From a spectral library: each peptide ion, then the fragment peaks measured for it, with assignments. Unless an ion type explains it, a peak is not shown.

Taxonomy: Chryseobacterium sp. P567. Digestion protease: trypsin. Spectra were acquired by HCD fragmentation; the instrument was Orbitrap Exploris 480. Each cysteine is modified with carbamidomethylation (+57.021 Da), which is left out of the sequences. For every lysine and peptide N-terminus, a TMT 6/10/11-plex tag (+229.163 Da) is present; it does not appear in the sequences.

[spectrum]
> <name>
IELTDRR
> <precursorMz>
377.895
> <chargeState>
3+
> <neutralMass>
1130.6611
Peak m/z  Relative  assignment
-----------------------------
112.087   163       imm. R-NH3
158.092   37        y1-NH3+
166.114   1000      y2++
175.119   493       y1+
215.139   50        internal LT
223.627   58        y3++
230.170   635       tag ion
314.194   181       y2-NH3+
315.259   150       a1+
330.693   223       y5++
331.219   212       y2+
343.254   388       b1+
371.891   68        p-H2O+++
386.212   46        y6-H2O++
395.215   111       y6++
429.221   174       y3-NH3+
444.302   106       a2+
472.297   758       b2+
479.283   53        b6++
530.268   252       y4-NH3+
547.296   38        y4+
557.383   66        a3+
585.380   156       b3+
643.350   64        y5-NH3+
686.430   41        b4+
772.396   113       y6-NH3+
801.454   195       b5+
Estimated probability: 0.99

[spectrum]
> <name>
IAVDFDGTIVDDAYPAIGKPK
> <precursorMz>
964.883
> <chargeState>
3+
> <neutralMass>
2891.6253
Peak m/z  Relative  assignment
-----------------------------
120.081   108       imm. F
136.075   344       imm. Y
169.097   86        internal PA
230.170   526       tag ion
315.259   111       a1+
330.129   104       internal VDD
343.254   227       b1+
376.275   136       y1+
414.291   203       b2+
415.289   69        internal GK
444.307   130       y4++
473.328   681       y2+
500.849   93        y5++
513.359   173       b3+
584.894   1000      y7++
628.385   410       b4+
666.427   201       y8++
696.460   230       internal PAIGK
701.946   149       y9++
775.452   125       b5+
887.606   445       y4+
890.480   334       b6+
947.496   129       b7+
1000.691  148       y5+
1030.538  320       b8-H2O+
1048.549  526       b8+
1071.724  143       y6+
1143.621  82        b9-H2O+
1161.633  236       b9+
1168.779  961       y7+
1260.701  82        b10+
1375.731  100       b11+
1490.755  133       b12+
1561.793  139       b13+
1632.936  70        y11+
1724.858  90        b14+
Estimated probability: 0.99